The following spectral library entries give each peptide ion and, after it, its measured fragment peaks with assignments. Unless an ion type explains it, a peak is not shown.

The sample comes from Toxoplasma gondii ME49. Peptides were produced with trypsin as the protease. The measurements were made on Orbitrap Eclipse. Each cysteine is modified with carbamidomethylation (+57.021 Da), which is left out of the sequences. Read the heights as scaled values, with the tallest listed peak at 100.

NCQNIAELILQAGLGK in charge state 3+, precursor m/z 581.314
102.054 (4.8) (immonium E); 129.102 (5.9) (y1-H2O)
147.112 (4.0) (y1); 186.123 (3.9) (y2-H2O)
199.180 (9.1) (LI-CO internal); 201.087 (8.7) (AE internal)
204.134 (18.8) (y2); 227.175 (6.0) (LI internal)
242.150 (10.2) (LQ internal); 275.081 (6.1) (b2)
317.218 (6.9) (y3); 343.713 (4.2) (y7++)
355.235 (5.0) (ILQ internal); 370.209 (6.1) (LQAG internal)
374.240 (22.4) (y4); 403.140 (7.8) (b3)
445.277 (40.6) (y5); 500.157 (3.8) (b4-NH3)
516.225 (3.3) (CQNI internal); 517.183 (28.4) (b4)
556.310 (25.2) (y6-NH3); 573.336 (37.2) (y6)
602.272 (5.0) (a5); 613.242 (7.0) (b5-NH3)
630.267 (41.2) (b5); 684.278 (7.0) (b6-NH3)
686.420 (100.0) (y7); 701.305 (15.6) (b6)
799.503 (44.9) (y8); 813.320 (23.9) (b7-NH3)
830.346 (50.1) (b7); 912.587 (16.4) (y9)
926.406 (16.1) (b8-NH3); 943.429 (24.6) (b8)
1041.630 (12.5) (y10); 1056.513 (4.7) (b9)
1112.659 (4.2) (y11)
Posterior probability: 0.99

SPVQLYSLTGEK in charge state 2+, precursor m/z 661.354
129.102 (26.8) (y1-H2O); 130.087 (15.0) (y1-NH3)
136.075 (31.8) (immonium Y); 147.112 (17.3) (y1)
157.097 (43.0) (a2); 185.092 (47.0) (b2)
284.162 (21.1) (b3); 412.219 (36.5) (b4)
434.227 (26.6) (y4); 634.337 (33.5) (y6)
797.405 (100.0) (y7); 910.488 (97.3) (y8)
1021.520 (38.9) (y9-NH3); 1038.551 (80.2) (y9)
1137.623 (45.8) (y10)
Posterior probability: 0.99